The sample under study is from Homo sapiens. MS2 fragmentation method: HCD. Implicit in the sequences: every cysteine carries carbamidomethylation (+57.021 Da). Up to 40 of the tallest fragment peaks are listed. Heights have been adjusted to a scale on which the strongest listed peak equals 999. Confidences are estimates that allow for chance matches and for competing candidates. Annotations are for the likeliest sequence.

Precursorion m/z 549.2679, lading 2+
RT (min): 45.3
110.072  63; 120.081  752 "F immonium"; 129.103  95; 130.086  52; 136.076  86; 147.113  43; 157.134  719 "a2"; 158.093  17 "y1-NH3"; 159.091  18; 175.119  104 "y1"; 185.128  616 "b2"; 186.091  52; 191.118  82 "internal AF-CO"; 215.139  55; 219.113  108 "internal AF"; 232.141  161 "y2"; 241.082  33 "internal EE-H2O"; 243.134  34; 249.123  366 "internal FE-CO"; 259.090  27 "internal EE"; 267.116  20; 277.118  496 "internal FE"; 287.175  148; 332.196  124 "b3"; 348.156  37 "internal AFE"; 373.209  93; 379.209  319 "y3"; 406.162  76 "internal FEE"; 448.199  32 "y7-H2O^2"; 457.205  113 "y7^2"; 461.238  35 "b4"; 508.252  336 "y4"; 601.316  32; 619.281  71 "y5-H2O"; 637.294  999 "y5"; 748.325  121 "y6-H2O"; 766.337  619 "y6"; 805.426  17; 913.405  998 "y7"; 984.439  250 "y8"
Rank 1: LAFEEEFGR - firm, 99%
Modifications: none
Calculated mass: 1096.5189 Da
Mass error: +2.1 ppm
Cleavages seen: 8 of 8
Observed mass: 1096.521 Da